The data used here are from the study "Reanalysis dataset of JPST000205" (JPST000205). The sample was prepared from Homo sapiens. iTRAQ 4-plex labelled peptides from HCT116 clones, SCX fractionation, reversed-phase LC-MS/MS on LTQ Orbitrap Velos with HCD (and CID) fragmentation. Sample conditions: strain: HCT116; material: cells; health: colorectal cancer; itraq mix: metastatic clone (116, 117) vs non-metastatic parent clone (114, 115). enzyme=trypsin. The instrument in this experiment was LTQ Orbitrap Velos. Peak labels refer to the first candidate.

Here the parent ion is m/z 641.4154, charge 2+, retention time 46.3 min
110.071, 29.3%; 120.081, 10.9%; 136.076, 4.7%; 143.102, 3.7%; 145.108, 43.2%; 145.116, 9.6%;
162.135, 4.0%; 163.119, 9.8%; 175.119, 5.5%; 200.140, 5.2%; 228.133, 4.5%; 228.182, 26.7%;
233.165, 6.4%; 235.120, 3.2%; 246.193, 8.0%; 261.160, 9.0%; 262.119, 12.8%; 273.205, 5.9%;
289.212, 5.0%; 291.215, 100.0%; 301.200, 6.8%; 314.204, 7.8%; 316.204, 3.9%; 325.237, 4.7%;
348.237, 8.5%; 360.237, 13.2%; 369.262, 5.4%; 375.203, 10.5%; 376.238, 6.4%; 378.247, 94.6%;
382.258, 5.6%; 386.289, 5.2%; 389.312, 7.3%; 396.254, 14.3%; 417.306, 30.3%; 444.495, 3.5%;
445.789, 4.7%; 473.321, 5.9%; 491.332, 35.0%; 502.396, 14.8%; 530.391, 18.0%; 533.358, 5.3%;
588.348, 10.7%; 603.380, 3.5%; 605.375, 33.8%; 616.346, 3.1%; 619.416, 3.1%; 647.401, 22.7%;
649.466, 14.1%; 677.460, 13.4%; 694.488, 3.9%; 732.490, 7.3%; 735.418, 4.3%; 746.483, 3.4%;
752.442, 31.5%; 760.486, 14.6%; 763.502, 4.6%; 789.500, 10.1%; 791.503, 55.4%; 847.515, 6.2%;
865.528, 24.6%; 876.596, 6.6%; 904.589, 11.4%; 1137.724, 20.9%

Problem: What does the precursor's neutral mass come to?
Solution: By the relation M = (m/z − 1.00728) × 2, M is 1280.816 Da.

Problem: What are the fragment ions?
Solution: 291.215 [y1 +K[iTRAQ4plex]], 378.247 [y2 +S], 491.332 [y3 +L], 605.375 [y4 +N], 752.442 [y5 +F], 865.528 [y6 +L], 417.306 [b1 +[iTRAQ4plex]-K[iTRAQ4plex]], 530.391 [b2 +L], 677.460 [b3 +F], 791.503 [b4 +N], 396.254 [b4++], 904.589 [b5 +L], 273.205 [y1-H2O], 360.237 [y2-H2O], 473.321 [y3-H2O], 588.348 [y4-NH3], 735.418 [y5-NH3], 847.515 [y6-H2O], 389.312 [a1], 502.396 [a2], 649.466 [a3], 763.502 [a4], 876.596 [a5], 200.140 [internal-NL-CO], 228.133 [internal-NL], 233.165 [internal-LF-CO], 261.160 [internal-LF], 262.119 [internal-FN], 375.203 [internal-LFN], 120.081 [imm. F], 145.108 [intact tag]

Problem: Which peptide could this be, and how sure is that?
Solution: [iTRAQ4plex]-K[iTRAQ4plex]LFNLSK[iTRAQ4plex]
Assignment confidence: 99%